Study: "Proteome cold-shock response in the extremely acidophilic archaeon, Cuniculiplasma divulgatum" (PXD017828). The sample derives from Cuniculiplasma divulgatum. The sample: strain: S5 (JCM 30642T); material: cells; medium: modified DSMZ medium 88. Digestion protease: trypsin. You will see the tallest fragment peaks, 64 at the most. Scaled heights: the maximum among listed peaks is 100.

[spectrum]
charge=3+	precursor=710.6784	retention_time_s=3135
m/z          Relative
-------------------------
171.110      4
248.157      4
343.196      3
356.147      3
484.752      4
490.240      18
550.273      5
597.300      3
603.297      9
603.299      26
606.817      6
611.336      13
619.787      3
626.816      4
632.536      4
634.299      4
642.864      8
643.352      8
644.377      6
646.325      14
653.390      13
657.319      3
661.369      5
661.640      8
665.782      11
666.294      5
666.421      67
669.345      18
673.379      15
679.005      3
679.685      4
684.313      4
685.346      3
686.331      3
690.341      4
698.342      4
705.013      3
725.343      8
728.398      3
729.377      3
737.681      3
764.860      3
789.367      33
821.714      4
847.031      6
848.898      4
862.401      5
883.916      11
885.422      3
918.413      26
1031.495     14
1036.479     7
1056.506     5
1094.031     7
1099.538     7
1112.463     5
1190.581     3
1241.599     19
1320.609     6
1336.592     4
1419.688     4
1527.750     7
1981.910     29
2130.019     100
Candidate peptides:
1) AVSQASALQNELEGEPEETK (fairly high)
Elemental formula: C88H144N24O37
Calculated monoisotopic mass: 2129.0124 Da
Precursor error: +0.4 ppm
Share of listed intensity explained: 36%
Bond coverage: 7 of 19
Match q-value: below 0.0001
Order taken from the database: A1-V2, S3-L8, Q9-E11, G14-E15, P16-E18, T19-K20
What each peak is: y2 248.157 | y5 603.299 | y7 789.367 | y8 918.413 | y9 1031.495 | b2 171.110 | b8 728.398 | b11 1099.538 | b15 1527.750 | b7-H2O 597.300 | p-NH3³⁺ 705.013 | p 2130.019 | int EPE 356.147